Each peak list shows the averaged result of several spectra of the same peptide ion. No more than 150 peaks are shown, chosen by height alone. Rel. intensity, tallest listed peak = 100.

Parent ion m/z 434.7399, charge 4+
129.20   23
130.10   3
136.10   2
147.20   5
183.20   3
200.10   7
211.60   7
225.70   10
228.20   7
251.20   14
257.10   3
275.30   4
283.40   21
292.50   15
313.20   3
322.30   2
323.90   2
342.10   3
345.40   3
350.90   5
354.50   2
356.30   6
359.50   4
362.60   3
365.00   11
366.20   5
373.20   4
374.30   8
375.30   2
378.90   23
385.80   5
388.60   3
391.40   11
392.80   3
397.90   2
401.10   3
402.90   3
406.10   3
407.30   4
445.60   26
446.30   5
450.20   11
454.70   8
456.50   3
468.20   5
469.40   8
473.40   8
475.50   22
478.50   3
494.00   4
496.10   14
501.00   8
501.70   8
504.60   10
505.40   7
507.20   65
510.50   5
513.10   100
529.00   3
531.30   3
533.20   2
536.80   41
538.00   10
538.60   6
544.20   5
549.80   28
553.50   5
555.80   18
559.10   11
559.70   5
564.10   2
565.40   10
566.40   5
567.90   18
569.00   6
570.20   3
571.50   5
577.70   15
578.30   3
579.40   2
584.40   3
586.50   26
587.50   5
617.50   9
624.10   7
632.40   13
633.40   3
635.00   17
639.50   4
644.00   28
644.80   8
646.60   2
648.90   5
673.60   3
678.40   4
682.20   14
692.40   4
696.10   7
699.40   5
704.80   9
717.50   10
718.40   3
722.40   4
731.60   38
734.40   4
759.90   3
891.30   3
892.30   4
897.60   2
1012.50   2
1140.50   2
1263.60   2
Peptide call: AKLHDYYKDEVVKK
ID confidence: 99%
Next best: -
Elemental formula: C80H126N20O23
Calculated monoisotopic mass: 1734.9305 Da
Taxon: Escherichia coli
Residues whose order the peaks leave open: none
Annotation:
y12³⁺	513.10
y12-H2O³⁺	507.20
b12²⁺	731.60
y10²⁺	644.00
y9²⁺	586.50
y1-H2O	129.20
b9³⁺	378.90
y11³⁺	475.50
b5²⁺	283.40
y13³⁺	555.80
b9²⁺	567.90
y10-H2O²⁺	635.00
b11²⁺	682.20
b10²⁺	632.40
y9³⁺	391.40
b4	450.20
b6²⁺	365.00
y8²⁺	504.60
b5	565.40
y6	717.50
b4²⁺	225.70
y4	473.40
y3	374.30
b2	200.10
b7²⁺	446.30
y1	147.20
b5 M+1	566.40
y6-H2O	699.40
y2	275.30
b7	891.30
y5-H2O	584.40
y6 M+1	718.40
b3	313.20
immonium Y	136.10
y3 M+1	375.30
b10	1263.60

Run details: Sample organism: Escherichia coli. Which fragmentation method? CID. The fragment scans are low resolution (about ±0.5 m/z).